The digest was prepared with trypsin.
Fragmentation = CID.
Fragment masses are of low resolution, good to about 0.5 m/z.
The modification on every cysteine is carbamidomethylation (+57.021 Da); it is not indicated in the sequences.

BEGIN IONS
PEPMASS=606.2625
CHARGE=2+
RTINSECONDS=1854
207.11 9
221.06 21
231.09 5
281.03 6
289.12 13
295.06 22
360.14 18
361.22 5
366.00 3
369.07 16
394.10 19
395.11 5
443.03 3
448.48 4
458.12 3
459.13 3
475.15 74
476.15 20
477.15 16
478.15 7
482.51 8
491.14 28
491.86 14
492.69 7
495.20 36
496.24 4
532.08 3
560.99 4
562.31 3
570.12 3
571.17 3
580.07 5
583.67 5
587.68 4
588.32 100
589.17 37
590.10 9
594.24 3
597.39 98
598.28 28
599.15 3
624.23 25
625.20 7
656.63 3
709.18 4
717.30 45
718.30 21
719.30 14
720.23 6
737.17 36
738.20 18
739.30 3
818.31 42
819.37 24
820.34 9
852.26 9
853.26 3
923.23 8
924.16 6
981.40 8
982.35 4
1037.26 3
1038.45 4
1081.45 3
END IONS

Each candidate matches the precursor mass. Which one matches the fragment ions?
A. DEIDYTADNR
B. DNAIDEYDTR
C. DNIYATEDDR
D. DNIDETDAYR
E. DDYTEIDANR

The answer is E, DDYTEIDANR. Matched b and y ions by option: 6 for A, 3 for B, 3 for C, 6 for D and 17 for E.

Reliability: 99%
Assignments:
ion	m/z
y2	289.12
y3	360.14
y4	475.15
y5	588.32
y5++	295.06
y6	717.30
y7	818.31
y8	981.40
y8++	491.14
b2	231.09
b3	394.10
b4	495.20
b5	624.23
b6	737.17
b7	852.26
b8	923.23
b9	1037.26
y4-NH3	458.12
a3	366.00
prec-H2O++	597.39
y3 isotope	361.22
b3 isotope	395.11
y4 isotope	476.15
b4 isotope	496.24
y5 isotope	589.17
b5 isotope	625.20
y6 isotope	718.30
b6 isotope	738.20
y7 isotope	819.37
b7 isotope	853.26
y8 isotope	982.35